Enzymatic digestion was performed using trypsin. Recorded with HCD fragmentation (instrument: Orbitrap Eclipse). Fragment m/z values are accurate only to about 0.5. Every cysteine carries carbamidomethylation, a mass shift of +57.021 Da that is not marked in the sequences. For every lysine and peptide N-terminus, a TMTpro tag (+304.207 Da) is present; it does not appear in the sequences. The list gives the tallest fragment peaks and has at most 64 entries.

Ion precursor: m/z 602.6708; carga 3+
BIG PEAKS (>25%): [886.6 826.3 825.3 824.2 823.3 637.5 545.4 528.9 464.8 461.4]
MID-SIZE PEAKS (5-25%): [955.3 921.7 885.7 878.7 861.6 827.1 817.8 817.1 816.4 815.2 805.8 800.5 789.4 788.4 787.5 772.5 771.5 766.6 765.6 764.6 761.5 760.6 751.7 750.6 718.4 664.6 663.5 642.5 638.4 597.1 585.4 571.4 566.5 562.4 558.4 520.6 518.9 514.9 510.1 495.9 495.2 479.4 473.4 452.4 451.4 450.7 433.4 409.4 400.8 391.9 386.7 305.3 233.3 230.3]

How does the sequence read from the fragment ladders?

The precursor appears at m/z 602.6708 with charge 3+; its neutral mass is 1804.991 Da.

y ladder as read from the C-terminus, with water plus a proton (19.018) as the base:
y1 451.4: +432.4 = K(+304.21)
y2 566.5: +115.1 = D
y3 637.5: +71.0 = A
y4 750.6: +113.1 = L/I
y5 878.7: +128.1 = Q
Gap from the last y ion to MH+: 927.3 = an open gap

b series from the N-terminal end, starting value H+ (1.007):
b2 562.4: +561.4 = a gap that could be A + W, or C(+57.02) + P, or E + Q, or R + T, after taking off the terminal +304.21
b3 663.5: +101.1 = T
b4 800.5: +137.0 = H

Given the precursor mass, the b ion at 800.5 and the y ion at 878.7 break bonds that are 127.8 apart: Q

From these steps alone: <gap 561.4>THQQLADK. L is written for L/I.

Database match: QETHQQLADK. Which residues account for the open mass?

561.4 = [+304.2071]-QE (calculated 561.308)
Whole peptide: calculated 1804.993 Da, measured 1804.991.

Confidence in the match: 99%
Interpreted peaks:
* 451.4 = y1
* 566.5 = y2
* 637.5 = y3
* 750.6 = y4
* 878.7 = y5
* 562.4 = b2
* 663.5 = b3
* 800.5 = b4
* 400.8 = b4++
* 464.8 = b5++
* 528.9 = b6++
* 585.4 = b7++
* 861.6 = y5-NH3
* 545.4 = b2-NH3
* 597.1 = prec-H2O+++
* 452.4 = y1 M+1
* 638.4 = y3 M+1
* 664.6 = b3 M+1
* 751.7 = y4 M+1